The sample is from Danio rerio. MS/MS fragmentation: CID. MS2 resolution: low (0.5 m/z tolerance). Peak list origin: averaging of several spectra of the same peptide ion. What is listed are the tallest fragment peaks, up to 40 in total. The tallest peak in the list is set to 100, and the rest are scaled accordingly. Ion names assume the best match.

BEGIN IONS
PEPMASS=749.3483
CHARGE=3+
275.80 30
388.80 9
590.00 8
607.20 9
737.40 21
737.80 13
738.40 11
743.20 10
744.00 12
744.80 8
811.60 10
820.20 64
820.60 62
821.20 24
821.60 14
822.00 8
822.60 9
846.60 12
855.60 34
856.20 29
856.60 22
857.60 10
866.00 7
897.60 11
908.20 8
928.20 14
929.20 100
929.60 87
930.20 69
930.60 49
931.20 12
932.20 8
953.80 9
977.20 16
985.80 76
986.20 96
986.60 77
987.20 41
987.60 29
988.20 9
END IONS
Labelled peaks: 897.60 is y7+, 820.20 is y13++, 855.60 is y14++, 929.20 is y15++, 986.20 is y16++, 607.20 is b5+, 744.00 is b12++
Sequence: FQIFAPNQQQM[Oxidation]HVMDHMK, 55%; alternatively FQIFAPNQQQMHVMDHM[Oxidation]K, 20%; alternatively FQIFAPNQQQMHVM[Oxidation]DHMK, 15%
These differ only in where the modification sits.